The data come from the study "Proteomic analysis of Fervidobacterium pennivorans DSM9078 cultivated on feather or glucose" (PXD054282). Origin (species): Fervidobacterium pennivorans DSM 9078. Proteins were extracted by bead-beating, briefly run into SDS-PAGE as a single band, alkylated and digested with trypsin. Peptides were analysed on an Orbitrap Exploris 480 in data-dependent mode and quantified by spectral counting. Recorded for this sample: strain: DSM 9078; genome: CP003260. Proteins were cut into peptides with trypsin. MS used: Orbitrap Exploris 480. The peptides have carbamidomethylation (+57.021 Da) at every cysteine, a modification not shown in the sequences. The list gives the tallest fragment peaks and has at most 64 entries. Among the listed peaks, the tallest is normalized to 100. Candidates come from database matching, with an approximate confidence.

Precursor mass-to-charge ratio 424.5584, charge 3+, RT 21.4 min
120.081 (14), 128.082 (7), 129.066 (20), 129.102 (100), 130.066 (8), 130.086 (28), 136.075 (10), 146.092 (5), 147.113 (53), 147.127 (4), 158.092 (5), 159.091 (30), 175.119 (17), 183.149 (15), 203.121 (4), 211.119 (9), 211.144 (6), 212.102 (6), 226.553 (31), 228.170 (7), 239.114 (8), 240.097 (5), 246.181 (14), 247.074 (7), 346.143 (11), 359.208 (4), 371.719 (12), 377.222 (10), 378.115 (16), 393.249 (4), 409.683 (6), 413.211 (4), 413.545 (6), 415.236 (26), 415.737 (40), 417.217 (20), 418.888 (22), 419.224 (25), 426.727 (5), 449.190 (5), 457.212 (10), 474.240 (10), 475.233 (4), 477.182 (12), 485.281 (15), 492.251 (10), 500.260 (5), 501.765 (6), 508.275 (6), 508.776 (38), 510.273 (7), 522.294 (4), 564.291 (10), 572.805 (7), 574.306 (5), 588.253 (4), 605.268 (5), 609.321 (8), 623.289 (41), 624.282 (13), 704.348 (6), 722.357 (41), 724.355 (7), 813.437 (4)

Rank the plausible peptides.
QQWSTRPNVR (0.99)

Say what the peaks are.
y1-NH3 at 158.09 | immonium W at 159.09 | y1 at 175.12 | b2-H2O at 239.11 | b2-NH3 at 240.10 | y6++ at 371.72 | y7++ at 415.24 | precursor-NH3+++ at 418.89 | precursor-NH3+++ isotope at 419.22 | y4 at 485.28 | y8++ at 508.28

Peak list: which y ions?
y1, y4, y6, y7 and y8.

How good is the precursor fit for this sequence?
Using the theoretical m/z of 424.5583, one obtains an error of +0.2 ppm.

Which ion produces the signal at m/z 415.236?
m/z 415.236 is assigned as y7++, that is, the last 7 residues (STRPNVR), charge 2+.

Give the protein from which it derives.
Glycine/D-amino acid oxidase, deaminating (Ferpe_0871, H9UBU2), residues 55 to 64.